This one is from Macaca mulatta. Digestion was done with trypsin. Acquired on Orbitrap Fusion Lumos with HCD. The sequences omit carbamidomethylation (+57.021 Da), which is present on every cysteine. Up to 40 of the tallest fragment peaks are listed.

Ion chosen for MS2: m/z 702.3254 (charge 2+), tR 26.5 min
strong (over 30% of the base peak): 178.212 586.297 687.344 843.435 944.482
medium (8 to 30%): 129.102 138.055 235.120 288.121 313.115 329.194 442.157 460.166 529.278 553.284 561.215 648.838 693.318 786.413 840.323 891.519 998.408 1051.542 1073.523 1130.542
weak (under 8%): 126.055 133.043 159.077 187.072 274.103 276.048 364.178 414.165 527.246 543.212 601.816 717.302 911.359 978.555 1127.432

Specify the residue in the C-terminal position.
It is arginine (R).

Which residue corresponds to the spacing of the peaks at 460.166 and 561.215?
The separation is 101.049, consistent with threonine (T) at residue mass 101.048.

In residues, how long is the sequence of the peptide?
A total of 15 residues.

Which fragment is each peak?
- int TG, 159.077
- int GE, 187.072
- b3, 274.103
- int TGE, 288.121
- b4-H2O, 313.115
- y3, 329.194
- b5-H2O, 442.157
- b5, 460.166
- y5, 529.278
- b6-H2O, 543.212
- b6, 561.215
- y6, 586.297
- y7, 687.344
- precursor-H2O^2, 693.318
- b8, 717.302
- y8, 786.413
- y9, 843.435
- y10, 944.482
- y11, 1073.523
- y12, 1130.542

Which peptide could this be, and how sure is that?
GDTGETGVTGAEGPR
Confidence: firm, 99%

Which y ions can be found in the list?
y3, y5, y6, y7, y8, y9, y10, y11 and y12.

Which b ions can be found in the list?
b3, b5, b6 and b8.

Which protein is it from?
Adiponectin, C1Q and collagen domain containing (ADIPOQ, A0A1D5R549), residues 108 to 122 (other genes whose proteins hold it: 2).

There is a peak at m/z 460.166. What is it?
m/z: 460.166 | Ion: b5 | Description: the first 5 residues (GDTGE), charge 1+